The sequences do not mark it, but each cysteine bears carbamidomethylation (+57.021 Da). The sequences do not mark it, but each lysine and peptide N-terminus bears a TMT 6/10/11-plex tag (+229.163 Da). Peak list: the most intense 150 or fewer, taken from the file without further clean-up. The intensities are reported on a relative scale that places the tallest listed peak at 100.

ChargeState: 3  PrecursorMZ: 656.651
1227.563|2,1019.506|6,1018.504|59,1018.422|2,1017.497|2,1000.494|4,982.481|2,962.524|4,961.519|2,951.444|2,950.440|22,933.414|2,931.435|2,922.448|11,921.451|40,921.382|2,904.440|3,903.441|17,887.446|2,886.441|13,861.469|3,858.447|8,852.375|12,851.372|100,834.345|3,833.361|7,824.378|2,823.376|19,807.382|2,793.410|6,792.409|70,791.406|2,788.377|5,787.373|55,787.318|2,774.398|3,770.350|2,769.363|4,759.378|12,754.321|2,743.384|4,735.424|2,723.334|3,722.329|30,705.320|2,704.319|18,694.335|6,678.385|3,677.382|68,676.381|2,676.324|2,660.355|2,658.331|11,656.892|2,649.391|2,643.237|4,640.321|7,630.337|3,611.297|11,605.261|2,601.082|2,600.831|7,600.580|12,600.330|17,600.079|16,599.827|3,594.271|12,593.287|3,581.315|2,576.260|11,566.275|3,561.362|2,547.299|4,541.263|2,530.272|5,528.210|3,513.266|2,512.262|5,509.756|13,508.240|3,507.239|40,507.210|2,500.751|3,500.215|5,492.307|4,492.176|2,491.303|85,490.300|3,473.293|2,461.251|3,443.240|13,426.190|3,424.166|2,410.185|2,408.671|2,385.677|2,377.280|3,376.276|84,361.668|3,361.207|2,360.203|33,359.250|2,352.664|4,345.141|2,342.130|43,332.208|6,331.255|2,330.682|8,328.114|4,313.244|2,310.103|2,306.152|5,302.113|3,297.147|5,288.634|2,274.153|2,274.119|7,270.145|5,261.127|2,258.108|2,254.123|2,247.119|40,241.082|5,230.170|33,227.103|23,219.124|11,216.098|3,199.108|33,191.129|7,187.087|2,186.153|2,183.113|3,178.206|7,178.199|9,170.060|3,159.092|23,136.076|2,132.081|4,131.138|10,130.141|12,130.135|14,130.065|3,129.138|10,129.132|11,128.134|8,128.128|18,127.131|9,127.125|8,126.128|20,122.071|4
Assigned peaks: 126.128: reporter | 127.125: reporter | 127.131: reporter | 128.128: reporter | 128.134: reporter | 129.132: reporter | 129.138: reporter | 130.135: reporter | 130.141: reporter | 131.138: reporter | 230.170: tag ion | 261.127: y4 2+ | 352.664: y6-H2O 2+ | 361.668: y6 2+ | 426.190: y7 2+ | 658.331: y6-CH4SO | 704.319: y6-H2O | 705.320: y6-H2O isotope | 722.329: y6 | 723.334: y6 isotope | 787.373: y7-CH4SO | 788.377: y7-CH4SO isotope | 833.361: y7-H2O | 834.345: y7-NH3 | 851.372: y7 | 852.375: y7 isotope | 886.441: y8-CH4SO | 887.446: y8-CH4SO isotope | 933.414: y8-NH3 | 950.440: y8 | 951.444: y8 isotope | 1000.494: b7-H2O | 1018.504: b7 | 1019.506: b7 isotope
Call: LENTMEAVENSM[Oxidation]AQR
Certainty: low, 60%
Not ruled out: none of these (low, 40%)
Precursor neutral mass: 1966.931 Da

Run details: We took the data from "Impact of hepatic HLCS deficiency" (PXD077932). Material from Mus musculus was analysed. Experimental condition: run type: fraction series; material: liver; genotype: Hlcs floxed; time: 24 h fasted; tmt mix: eGFP-injected control and iCre-injected Hlcs liver knockout; fraction: 6. Proteolysis: trypsin. Precursors were fragmented using HCD; instrument: Orbitrap Fusion Lumos.